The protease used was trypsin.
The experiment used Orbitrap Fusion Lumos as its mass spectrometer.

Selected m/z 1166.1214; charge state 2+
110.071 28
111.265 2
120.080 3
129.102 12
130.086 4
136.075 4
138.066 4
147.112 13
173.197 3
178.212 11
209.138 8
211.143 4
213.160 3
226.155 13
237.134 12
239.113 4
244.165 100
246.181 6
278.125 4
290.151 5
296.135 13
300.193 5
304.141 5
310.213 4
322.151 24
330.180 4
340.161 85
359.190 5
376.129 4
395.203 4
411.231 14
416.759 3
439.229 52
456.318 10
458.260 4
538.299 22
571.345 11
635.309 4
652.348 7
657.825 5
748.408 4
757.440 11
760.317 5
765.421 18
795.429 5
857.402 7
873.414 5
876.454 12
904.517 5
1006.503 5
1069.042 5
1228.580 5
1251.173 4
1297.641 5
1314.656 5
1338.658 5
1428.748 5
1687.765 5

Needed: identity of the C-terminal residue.
That is lysine (K).

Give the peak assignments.
y1 147.112, y2 244.165, y3 359.190, y4 458.260, y5 571.345, y7 757.440, y8 904.517, b3 340.161, b4 439.229, b5 538.299, b6 652.348, b7 765.421, b12 1314.656, b12 2+ 657.825, y1-H2O 129.102, y1-NH3 130.086, y2-H2O 226.155, b3-H2O 322.151, b6-NH3 635.309, b7-NH3 748.408, b10-NH3 1006.503, a4 411.231, HV-CO internal 209.138, VI internal 213.160, HV internal 237.134, TH internal 239.113, SVI internal 300.193, immonium H 110.071, immonium F 120.080, immonium Y 136.075

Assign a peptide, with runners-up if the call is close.
TTHVVNLGSNQYLFSVIVDPK
Probability correct: 99%

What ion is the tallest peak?
m/z 244.165, ion y2, the last 2 residues (PK), charge 1+.